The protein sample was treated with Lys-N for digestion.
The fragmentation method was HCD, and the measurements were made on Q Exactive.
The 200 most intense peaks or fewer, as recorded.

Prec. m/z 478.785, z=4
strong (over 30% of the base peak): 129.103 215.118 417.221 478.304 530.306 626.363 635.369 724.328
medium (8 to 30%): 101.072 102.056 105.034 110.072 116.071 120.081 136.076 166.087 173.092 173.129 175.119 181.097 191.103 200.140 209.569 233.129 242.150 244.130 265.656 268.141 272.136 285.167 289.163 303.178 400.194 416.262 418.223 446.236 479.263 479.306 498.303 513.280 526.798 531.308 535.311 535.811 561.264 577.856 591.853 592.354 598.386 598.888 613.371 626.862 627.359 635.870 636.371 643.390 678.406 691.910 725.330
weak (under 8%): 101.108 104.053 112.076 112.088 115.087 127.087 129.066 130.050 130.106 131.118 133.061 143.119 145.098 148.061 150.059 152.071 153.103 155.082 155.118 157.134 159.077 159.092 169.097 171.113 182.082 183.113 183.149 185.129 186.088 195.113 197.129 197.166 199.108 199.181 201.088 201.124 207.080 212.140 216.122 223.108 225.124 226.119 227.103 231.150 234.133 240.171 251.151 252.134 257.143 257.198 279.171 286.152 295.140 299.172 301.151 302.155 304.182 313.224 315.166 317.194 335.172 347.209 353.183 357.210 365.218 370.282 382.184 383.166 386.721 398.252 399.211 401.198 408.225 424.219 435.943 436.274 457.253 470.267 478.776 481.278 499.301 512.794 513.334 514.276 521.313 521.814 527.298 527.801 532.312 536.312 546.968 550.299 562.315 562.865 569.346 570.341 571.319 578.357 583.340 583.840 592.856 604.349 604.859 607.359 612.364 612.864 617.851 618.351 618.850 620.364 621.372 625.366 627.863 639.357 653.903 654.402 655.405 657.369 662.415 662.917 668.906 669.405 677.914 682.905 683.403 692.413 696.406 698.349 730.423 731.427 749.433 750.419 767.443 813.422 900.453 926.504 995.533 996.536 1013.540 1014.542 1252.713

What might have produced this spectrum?
KKLQDQRTALSIIQRN 99%

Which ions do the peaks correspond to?
133.061	y1
289.163	y2
417.221	y3
530.306	y4
265.656	y4^2
643.390	y5
730.423	y6
257.198	b2
129.103	b2^2
370.282	b3
613.371	b5
535.311	b9^2
357.210	b9^3
591.853	b10^2
635.369	b11^2
691.910	b12^2
272.136	y2-NH3
399.211	y3-H2O
400.194	y3-NH3
513.280	y4-NH3
257.143	y4-NH3^2
626.363	y5-NH3
240.171	b2-NH3
526.798	b9-NH3^2
583.340	b10-NH3^2
1252.713	b11-NH3
682.905	b12-H2O^2
101.108	a1
145.098	internal TA-CO
155.082	internal TA-H2O
157.134	internal AL-CO
173.092	internal TA
173.129	internal LS-CO
183.113	internal LS-H2O
185.129	internal AL
201.124	internal LS
242.150	internal LQ
285.167	internal QR
398.252	internal IQR
457.253	internal QRTA
101.072	Imm-Q
112.088	Imm-R-NH3
401.198	y3-NH3 isotope
418.223	y3 isotope
527.298	b9-NH3^2 isotope
527.801	b9-NH3^2 2nd isotope
531.308	y4 isotope
532.312	y4 2nd isotope
535.811	b9^2 isotope
536.312	b9^2 2nd isotope
583.840	b10-NH3^2 isotope
592.354	b10^2 isotope
592.856	b10^2 2nd isotope
635.870	b11^2 isotope
636.371	b11^2 2nd isotope
683.403	b12-H2O^2 isotope
692.413	b12^2 isotope
731.427	y6 isotope

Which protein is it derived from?
Paramyosin (A0A1I8H0I2), residues 848 to 863; number of other genes with the same peptide: 14.

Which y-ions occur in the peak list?
y1, y2, y3, y4, y5 and y6.